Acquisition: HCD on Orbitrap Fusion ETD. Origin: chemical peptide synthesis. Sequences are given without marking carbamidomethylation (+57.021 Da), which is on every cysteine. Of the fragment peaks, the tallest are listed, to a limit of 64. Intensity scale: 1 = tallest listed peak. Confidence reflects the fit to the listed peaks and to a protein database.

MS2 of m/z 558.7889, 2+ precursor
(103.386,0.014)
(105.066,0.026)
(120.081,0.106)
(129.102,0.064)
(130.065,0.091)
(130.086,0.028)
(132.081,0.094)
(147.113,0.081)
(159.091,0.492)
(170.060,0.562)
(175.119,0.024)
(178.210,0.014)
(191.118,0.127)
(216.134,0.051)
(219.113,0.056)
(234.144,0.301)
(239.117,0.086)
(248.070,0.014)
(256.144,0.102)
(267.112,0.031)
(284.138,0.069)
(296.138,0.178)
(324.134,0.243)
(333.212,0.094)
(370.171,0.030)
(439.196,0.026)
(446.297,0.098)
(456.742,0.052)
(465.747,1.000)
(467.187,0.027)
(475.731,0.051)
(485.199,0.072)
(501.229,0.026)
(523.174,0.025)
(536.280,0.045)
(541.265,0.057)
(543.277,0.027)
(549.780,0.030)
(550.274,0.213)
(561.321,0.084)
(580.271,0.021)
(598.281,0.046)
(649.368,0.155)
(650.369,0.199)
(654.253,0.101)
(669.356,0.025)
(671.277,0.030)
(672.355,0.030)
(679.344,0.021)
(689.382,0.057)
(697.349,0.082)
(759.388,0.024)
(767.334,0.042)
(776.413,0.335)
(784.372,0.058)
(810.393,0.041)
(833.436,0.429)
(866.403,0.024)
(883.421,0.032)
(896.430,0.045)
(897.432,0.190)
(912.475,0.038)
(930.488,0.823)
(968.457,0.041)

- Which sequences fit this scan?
  WPGSQDLVSK 99%

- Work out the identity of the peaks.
  129.10 is y1-H2O, 130.09 is y1-NH3, 147.11 is y1, 159.09 is Imm-W, 216.13 is y2-H2O, 234.14 is y2, 256.14 is a2, 284.14 is b2, 333.21 is y3, 370.17 is PGSQ internal, 446.30 is y4, 456.74 is y9-H2O^2+, 465.75 is y9^2+, 485.20 is PGSQD internal, 549.78 is p-H2O^2+, 550.27 is p-NH3^2+, 561.32 is y5, 598.28 is PGSQDL internal, 654.25 is b6-NH3, 671.28 is b6, 672.36 is y6-NH3, 689.38 is y6, 759.39 is y7-NH3, 767.33 is b7-NH3, 776.41 is y7, 833.44 is y8, 866.40 is b8-NH3, 883.42 is b8, 912.48 is y9-H2O, 930.49 is y9

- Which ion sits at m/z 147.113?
  The peak at m/z 147.113 comes from y1, that is, the last residue (K), charge 1+.

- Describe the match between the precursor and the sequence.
  From the calculated m/z, 558.7878, an error of +1.9 ppm follows.

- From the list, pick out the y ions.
  y1, y2, y3, y4, y5, y6, y7, y8 and y9.